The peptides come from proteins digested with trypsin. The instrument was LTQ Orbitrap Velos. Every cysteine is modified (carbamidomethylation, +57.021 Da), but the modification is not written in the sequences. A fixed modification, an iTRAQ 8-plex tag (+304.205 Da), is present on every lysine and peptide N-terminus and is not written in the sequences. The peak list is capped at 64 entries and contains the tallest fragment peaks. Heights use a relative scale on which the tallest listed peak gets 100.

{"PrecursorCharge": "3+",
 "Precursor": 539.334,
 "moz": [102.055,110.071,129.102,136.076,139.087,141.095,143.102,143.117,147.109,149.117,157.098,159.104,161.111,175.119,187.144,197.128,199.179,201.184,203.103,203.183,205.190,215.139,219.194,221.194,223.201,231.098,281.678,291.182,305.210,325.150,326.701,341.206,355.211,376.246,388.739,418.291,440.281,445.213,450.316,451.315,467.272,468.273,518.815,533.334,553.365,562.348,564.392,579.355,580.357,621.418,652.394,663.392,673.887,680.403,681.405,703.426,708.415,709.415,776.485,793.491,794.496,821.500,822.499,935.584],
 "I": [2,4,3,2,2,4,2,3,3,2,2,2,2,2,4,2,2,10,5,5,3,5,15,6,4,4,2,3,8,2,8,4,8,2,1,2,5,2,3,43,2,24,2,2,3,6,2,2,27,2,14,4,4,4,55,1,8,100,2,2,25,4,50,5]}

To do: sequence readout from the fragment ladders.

Precursor m/z 539.334 at 3+ works out to 1614.980 Da neutral mass.

With water plus a proton (19.018) as the starting point, the y ladder from the C-terminus reads:
y1 451.315: +432.297 = K(+304.21)
y2 580.357: +129.042 = E
y3 681.405: +101.048 = T
y4 794.496: +113.091 = L/I
From the last y ion to the intact peptide (MH+): 821.49 = unidentified residues

Beginning at a proton (1.007), read the b ions from the N-terminus:
b1 468.273: +467.266 = Y with the terminal +304.21
b3 652.394: +184.121 = maybe A + L/I; order not shown
b4 709.415: +57.021 = G
b5 822.499: +113.084 = L/I
b6 935.584: +113.085 = L/I
Step from the last b ion to MH+ less water: 662.39 = unidentified residues

The steps fix Y<184.121>GLLTEK, where a mass stands for residues that they leave open. Any L could be I.

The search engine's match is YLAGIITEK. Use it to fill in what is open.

LA accounts for the 184.121 gap (calc. 184.121).
The whole peptide comes to 1614.981 Da, against 1614.980 measured.

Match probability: 0.99
Fragment ions:
y1+ 451.315
y2+ 580.357
y3+ 681.405
y3++ 341.206
y4+ 794.496
b1+ 468.273
b3+ 652.394
b4+ 709.415
b5+ 822.499
b6+ 935.584
y2-H2O+ 562.348
y2-H2O++ 281.678
y3-H2O+ 663.392
y4-H2O+ 776.485
y4-H2O++ 388.739
a1+ 440.281
a2+ 553.365
int. IT-CO 187.144
int. IT-H2O 197.128
int. TE-CO 203.103
int. IT 215.139
int. TE 231.098
imm E 102.055
imm Y 136.076
whole tag 305.210